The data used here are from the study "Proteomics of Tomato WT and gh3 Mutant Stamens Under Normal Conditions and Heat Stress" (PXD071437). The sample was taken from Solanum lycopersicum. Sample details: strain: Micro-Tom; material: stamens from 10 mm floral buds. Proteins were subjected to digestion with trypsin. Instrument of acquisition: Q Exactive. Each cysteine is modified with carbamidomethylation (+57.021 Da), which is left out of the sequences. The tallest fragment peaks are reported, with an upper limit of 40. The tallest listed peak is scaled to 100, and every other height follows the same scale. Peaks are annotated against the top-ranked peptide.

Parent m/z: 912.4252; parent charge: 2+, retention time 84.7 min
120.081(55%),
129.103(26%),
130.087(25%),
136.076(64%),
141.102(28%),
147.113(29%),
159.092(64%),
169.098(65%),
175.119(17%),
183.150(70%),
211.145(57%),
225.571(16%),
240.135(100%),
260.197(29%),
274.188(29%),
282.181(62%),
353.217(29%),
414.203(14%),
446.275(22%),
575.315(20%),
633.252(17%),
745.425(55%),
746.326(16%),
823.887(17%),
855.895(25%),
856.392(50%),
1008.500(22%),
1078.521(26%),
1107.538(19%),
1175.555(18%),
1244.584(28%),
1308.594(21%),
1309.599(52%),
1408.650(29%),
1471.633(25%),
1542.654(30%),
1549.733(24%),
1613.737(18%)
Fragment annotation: 240.135 internal PAA, 183.150 a2, 169.098 internal PA, 136.076 Imm-Y, 159.092 Imm-W, 282.181 b3, 211.145 b2, 745.425 y6, 856.392 y15++ 13C, 1542.654 y13, 260.197 y2, 353.217 b4, 147.113 y1, 1244.584 y11-CH4SO, 141.102 internal PA-CO, 129.103 y1-H2O, 1078.521 y9, 855.895 y15++, 1471.633 y12, 130.087 y1-NH3, 446.275 y3, 1308.594 y11, 575.315 y4, 1175.555 y10-H2O, 1613.737 y14, 823.887 y15-CH4SO++, 633.252 internal PAAYDD, 746.326 b7
Ranked matches:
1. LPAAYDDAM(+15.99)DGLEWLK, firm
PTMs: oxidation on M9 | Precursor error: -4.9 ppm | Share of listed intensity explained: 79% | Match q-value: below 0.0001 | Source protein: Alpha/beta hydrolase fold-3 domain-containing protein (LOC101244774, A0A3Q7GU85) | Location: 127-142 | Protein's organism: Solanum lycopersicum | Stretches of unproven order: A8-D10, G11-L12